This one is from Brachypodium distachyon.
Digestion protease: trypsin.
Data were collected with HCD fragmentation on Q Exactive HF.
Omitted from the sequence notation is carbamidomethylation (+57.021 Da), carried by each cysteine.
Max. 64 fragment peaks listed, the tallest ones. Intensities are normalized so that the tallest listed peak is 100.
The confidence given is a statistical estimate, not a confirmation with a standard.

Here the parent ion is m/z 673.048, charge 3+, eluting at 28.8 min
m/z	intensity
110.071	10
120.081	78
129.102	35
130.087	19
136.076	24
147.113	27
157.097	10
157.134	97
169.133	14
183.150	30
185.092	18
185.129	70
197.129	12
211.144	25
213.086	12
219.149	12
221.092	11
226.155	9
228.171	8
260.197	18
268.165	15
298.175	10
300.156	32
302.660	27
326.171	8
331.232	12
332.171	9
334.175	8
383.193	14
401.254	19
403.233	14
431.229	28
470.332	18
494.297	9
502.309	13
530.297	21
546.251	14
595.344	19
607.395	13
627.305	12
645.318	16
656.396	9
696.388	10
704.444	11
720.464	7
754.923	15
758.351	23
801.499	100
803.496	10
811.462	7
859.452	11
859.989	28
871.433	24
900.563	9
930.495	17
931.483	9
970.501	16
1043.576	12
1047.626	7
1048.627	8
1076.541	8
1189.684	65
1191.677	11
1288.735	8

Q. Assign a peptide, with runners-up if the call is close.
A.
* SPLSGGQMLVFVPPHPLIK (99%)

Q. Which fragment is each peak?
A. y1+ (147.113), y2+ (260.197), y4+ (470.332), y5+ (607.395), y6+ (704.444), y7+ (801.499), y7++ (401.254), y8+ (900.563), y9+ (1047.626), b2+ (185.092), b3+ (298.175), b7+ (627.305), b8+ (758.351), b9+ (871.433), b10+ (970.501), y1-H2O+ (129.102), y1-NH3+ (130.087), a2+ (157.097), int(PPH) (332.171), Imm-H (110.071), Imm-F (120.081), y9+ 13C (1048.627)

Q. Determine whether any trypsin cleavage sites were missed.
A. There are none.